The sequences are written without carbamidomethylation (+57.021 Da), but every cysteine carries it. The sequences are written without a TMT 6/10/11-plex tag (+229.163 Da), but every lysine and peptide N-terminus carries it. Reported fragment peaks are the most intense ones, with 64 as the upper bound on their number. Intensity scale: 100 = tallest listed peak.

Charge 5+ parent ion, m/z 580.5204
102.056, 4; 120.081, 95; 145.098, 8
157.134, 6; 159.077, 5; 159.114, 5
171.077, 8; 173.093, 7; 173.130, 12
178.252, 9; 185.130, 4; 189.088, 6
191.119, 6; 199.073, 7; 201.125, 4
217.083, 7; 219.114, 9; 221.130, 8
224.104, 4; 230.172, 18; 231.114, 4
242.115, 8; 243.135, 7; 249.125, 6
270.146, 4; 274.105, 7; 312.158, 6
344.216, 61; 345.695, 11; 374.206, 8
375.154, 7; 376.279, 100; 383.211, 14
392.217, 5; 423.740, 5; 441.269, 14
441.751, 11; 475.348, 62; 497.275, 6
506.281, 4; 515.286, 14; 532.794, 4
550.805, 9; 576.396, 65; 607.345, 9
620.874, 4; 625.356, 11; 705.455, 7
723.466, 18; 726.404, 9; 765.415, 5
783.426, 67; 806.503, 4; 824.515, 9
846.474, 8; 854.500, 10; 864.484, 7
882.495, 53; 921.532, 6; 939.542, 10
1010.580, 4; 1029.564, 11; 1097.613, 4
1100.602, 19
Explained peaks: 376.279: y1; 475.348: y2; 576.396: y3; 723.466: y4; 824.515: y5; 939.542: y6; 1010.580: y7; 1097.613: y8; 344.216: b1; 441.269: b2; 625.356: b4; 726.404: b5; 783.426: b6; 882.495: b7; 1029.564: b8; 1100.602: b9; 705.455: y4-H2O; 806.503: y5-H2O; 921.532: y6-H2O; 497.275: y7-NH3^2; 607.345: b4-H2O; 765.415: b6-H2O; 864.484: b7-H2O; 854.500: a7; 145.098: TA-CO internal; 157.134: AL-CO internal; 159.077: TG internal; 171.077: ST-H2O internal; 173.093: TA internal; 173.130: VT-CO internal; 185.130: AL internal; 189.088: ST internal; 191.119: FA-CO internal; 199.073: ES-H2O internal; 201.125: VT internal; 217.083: ES internal; 219.114: FA internal; 221.130: TF-CO internal; 231.114: TF-H2O internal; 243.135: LE internal; 249.125: TF internal; 274.105: SAD internal; 375.154: TSAD internal; 102.056: Imm-E; 120.081: Imm-F; 230.172: intact tag
Best match: NPPSTGVFALESVTATSADTFTVK
Match probability: 99%
PTMs: only the fixed ones | Intensity explained: 86% | Bonds covered: 16 of 23 | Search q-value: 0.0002 | Protein: Putative cell wall binding repeat 2-containing protein (Dhaf_4483, B8FWI6) | Protein's organism: Desulfitobacterium hafniense | Measured neutral mass: 2897.566 Da | Residues whose order the peaks leave open: P3-S4, L10-T16

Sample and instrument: Sample from Desulfitobacterium hafniense DCB-2. Recorded for this sample: strain: DCB-2; material: cells; extract: OFF-Gel peptide fraction; fraction: 02. The proteins were cleaved with trypsin. MS/MS on Orbitrap Fusion Lumos, fragmentation by HCD.